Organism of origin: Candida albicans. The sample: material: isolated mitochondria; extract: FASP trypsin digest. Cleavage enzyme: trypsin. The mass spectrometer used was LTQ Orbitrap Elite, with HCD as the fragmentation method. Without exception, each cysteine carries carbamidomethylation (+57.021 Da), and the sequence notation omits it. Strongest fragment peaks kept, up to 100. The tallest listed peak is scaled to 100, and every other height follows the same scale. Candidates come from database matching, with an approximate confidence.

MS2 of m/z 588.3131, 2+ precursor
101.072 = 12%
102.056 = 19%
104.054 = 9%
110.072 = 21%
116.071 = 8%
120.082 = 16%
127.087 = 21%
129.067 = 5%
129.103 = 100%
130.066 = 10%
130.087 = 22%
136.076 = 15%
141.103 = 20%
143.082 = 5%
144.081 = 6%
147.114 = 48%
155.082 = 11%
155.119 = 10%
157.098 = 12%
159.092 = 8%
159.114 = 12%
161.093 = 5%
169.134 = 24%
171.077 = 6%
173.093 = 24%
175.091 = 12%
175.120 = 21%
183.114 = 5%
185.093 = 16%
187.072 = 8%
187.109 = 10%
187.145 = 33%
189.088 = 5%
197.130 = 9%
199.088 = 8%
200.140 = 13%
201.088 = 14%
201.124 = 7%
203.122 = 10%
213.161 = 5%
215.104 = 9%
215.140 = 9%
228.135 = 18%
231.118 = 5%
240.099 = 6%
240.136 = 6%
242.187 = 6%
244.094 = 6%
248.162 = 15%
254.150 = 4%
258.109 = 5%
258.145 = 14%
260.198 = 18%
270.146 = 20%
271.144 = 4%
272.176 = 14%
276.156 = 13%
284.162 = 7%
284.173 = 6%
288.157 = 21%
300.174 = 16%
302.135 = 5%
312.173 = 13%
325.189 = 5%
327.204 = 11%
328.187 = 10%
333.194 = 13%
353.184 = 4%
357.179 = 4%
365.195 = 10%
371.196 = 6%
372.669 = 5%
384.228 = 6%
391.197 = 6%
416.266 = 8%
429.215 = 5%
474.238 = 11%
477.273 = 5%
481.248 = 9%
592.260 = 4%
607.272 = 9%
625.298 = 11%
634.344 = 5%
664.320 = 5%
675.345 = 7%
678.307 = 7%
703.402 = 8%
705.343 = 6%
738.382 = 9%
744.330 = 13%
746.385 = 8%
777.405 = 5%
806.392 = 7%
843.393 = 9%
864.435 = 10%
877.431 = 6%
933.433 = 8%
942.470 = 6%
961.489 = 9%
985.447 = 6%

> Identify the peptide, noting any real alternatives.
TIPSIEASETK
Estimated confidence: 99%

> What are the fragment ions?
ion	m/z
y1-H2O	129.103
y1	147.114
a2	187.145
y1-NH3	130.087
imm E	102.056
y2	248.162
y8	864.435
y9 2+	481.248
b2-H2O	197.130
y9	961.489
b2	215.140
y6	664.320
y7	777.405